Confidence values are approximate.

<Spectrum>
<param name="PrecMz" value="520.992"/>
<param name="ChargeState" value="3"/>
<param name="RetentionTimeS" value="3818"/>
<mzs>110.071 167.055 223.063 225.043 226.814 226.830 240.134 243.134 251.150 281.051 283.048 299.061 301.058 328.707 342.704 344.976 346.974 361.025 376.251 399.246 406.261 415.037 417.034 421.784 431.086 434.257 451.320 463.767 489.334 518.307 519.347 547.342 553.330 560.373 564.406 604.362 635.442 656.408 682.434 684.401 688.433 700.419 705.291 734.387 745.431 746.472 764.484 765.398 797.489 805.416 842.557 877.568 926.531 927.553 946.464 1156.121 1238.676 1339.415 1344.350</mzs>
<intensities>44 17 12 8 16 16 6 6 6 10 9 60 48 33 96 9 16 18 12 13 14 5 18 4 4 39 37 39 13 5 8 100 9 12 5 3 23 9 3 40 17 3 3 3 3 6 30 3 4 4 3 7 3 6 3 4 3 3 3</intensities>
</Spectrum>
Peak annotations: [(110.071, "imm H"), (243.134, "internal-IE"), (251.150, "internal-IH"), (342.704, "b3²⁺"), (399.246, "b4²⁺"), (406.261, "a1"), (434.257, "b1"), (451.320, "y1"), (463.767, "b5²⁺"), (519.347, "a2"), (547.342, "b2"), (635.442, "y3"), (656.408, "a3"), (684.401, "b3"), (746.472, "y4-H2O"), (764.484, "y4"), (797.489, "b4"), (877.568, "y5"), (926.531, "b5")]
Interpretation: (tmtpro)-EIHIEIAK(tmtpro) (0.98)
Modified residues: a TMTpro tag on the N-terminus and a TMTpro tag on K8 | Chemical formula: C59[13C]14H123N13[15N]4O19 | Theoretical neutral mass: 1559.9532 Da | Explained intensity: 55% | Bonds covered: 6 of 7 | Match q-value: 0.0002 | Measured neutral mass: 1559.954 Da | Order not shown by the fragments: I6-A7

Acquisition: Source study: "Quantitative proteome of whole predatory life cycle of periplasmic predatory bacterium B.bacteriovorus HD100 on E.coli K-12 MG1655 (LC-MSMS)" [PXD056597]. The sample analysed here came from Bdellovibrio bacteriovorus HD100. Conditions of this sample: strain: HD100 and K-12 MG1655; material: cell pellet; genotype: wild type; medium: Ca/HEPES buffer. enzyme=trypsin. Recorded on Orbitrap Fusion Lumos.